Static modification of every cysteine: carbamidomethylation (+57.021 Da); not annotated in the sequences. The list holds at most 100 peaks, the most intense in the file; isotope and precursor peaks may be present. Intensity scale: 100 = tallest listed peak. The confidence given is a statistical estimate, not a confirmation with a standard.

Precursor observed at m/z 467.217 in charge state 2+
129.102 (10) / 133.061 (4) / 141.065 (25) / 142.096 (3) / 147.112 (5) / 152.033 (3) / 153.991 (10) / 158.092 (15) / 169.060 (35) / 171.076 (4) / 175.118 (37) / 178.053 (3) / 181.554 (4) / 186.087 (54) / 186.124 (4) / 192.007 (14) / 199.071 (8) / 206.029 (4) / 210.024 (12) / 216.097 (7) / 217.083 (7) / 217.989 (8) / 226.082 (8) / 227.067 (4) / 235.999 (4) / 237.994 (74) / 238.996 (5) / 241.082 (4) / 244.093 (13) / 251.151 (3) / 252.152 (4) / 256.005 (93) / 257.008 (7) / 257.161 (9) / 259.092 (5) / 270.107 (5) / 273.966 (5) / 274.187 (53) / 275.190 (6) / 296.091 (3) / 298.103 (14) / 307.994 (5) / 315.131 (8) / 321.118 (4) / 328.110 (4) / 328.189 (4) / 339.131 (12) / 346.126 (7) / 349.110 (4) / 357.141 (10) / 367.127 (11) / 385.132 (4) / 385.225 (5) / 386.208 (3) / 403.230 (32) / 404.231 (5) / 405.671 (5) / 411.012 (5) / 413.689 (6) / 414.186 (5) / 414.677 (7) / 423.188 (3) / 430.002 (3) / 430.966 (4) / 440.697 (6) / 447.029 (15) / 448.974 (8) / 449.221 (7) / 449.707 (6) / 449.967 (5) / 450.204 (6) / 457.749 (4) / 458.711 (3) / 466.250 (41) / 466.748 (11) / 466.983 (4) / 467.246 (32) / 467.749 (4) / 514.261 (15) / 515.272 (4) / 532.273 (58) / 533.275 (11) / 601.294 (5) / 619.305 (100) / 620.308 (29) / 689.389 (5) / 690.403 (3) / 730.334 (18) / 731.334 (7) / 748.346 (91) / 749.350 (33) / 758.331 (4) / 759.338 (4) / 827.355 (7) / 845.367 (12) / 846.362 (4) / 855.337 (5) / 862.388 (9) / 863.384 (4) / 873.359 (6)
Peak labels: y1+ = 175.118, y2+ = 274.187, y3+ = 403.230, y4+ = 532.273, y5+ = 619.305, y6+ = 748.346, y7+ = 862.388, b2+ = 186.087, b3+ = 315.131, y2-NH3+ = 257.161, y3-NH3+ = 386.208, y4-H2O+ = 514.261, y5-H2O+ = 601.294, y6-H2O+ = 730.334, y7-NH3+ = 845.367, y7-NH3++ = 423.188, b2-NH3+ = 169.060, b3-NH3+ = 298.103, b4-NH3+ = 385.132, a2+ = 158.092, ES-H2O internal = 199.071, NE-CO internal = 216.097, ES internal = 217.083, NE-H2O internal = 226.082, EE-H2O internal = 241.082, NE internal = 244.093, EE internal = 259.092, ESE internal = 346.126, y2+ 13C = 275.190, y3+ 13C = 404.231, y4+ 13C = 533.275, y5+ 13C = 620.308, y6-H2O+ 13C = 731.334, y6+ 13C = 749.350, y7+ 13C = 863.384
Proposed peptide: ANESEEVR [firm]
Bonds covered: 7 of 7
Organism: Homo sapiens
Precursor neutral mass: 932.419 Da
Cleavage: one end was not made by the enzyme
Residues whose order the peaks leave open: none

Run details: Sample from Homo sapiens. The protease here was trypsin. Mass spectrometer: Orbitrap Eclipse. Fragmentation method: HCD.